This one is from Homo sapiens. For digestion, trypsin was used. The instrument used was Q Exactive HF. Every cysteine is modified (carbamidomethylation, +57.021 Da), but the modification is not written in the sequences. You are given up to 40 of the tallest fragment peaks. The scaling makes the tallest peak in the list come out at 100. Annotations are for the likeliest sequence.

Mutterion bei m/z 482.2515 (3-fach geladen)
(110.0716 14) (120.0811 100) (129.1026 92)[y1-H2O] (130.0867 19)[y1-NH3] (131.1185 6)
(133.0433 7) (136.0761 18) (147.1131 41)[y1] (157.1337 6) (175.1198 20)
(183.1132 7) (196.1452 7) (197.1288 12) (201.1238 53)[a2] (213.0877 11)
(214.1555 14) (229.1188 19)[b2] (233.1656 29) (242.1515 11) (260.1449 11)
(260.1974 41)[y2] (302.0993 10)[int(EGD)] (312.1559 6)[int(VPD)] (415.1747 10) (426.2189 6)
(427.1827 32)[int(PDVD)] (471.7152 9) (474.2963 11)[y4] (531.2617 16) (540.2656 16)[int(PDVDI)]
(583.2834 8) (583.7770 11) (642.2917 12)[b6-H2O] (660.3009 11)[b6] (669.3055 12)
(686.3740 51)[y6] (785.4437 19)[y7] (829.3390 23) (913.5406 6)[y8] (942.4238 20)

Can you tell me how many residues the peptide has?
The peptide has 13 residues.

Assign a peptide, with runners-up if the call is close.
VEGDMKVPDVDIK
Conf.: 99%

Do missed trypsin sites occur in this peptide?
Missed cleavage count: 1; located after K6.

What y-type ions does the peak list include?
y1, y2, y4, y6, y7 and y8.